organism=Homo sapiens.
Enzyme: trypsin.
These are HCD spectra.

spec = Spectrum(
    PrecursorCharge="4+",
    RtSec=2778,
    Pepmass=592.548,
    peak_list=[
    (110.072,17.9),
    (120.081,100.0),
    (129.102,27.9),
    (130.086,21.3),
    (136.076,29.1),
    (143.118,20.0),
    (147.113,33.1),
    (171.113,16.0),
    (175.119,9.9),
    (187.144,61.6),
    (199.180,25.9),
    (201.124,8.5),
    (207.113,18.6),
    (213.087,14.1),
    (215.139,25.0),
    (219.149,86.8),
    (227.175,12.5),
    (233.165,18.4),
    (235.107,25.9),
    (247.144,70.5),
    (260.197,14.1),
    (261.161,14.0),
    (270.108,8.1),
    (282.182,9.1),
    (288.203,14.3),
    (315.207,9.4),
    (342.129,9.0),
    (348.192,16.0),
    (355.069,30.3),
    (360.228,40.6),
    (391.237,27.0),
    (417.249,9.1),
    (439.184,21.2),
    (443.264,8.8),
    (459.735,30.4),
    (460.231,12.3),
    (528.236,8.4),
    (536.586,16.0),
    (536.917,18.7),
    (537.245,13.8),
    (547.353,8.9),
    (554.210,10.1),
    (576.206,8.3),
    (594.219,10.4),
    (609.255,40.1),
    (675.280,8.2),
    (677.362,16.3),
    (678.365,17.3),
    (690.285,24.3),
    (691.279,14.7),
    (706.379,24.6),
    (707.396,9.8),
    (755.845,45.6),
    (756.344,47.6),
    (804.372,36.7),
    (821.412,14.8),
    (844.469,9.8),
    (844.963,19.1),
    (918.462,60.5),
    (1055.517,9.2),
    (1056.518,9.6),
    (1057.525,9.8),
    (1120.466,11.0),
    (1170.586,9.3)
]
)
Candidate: VFLLGQTPPEDNHPDLSDMLK via the M+1 peak (good)
Molecular formula: C105H164N26O34S; Calculated mass: 2365.1624 Da; Explained intensity: 65%; Backbone bonds with an ion: 11 of 20; From protein: N-acetyllactosaminide beta-1,3-N-acetylglucosaminyltransferase 2 (B3GNT2, Q9NY97); Residues: 179-199; Protein's organism: Homo sapiens
Annotated peaks: 120.081 -> imm F, 219.149 -> a2, 247.144 -> b2, 918.462 -> y8, 756.344 -> y13²⁺ isotope, 755.845 -> y13²⁺, 360.228 -> b3, 804.372 -> y14²⁺, 147.113 -> y1, 459.735 -> y8²⁺, 129.102 -> y1-H2O, 391.237 -> y3, 199.180 -> internal-LL-CO, 706.379 -> y6, 690.285 -> internal-PPEDNH, 130.086 -> y1-NH3, 439.184 -> internal-PPED, 143.118 -> internal-LG-CO, 536.917 -> y14³⁺ isotope, 233.165 -> internal-FL-CO, 110.072 -> imm H, 171.113 -> internal-LG, 536.586 -> y14³⁺, 821.412 -> y7, 213.087 -> internal-PD, 260.197 -> y2, 261.161 -> internal-FL, 227.175 -> internal-LL, 1057.525 -> y9 2nd isotope, 1056.518 -> y9 isotope, 1055.517 -> y9, 342.129 -> internal-PED, 201.124 -> internal-LS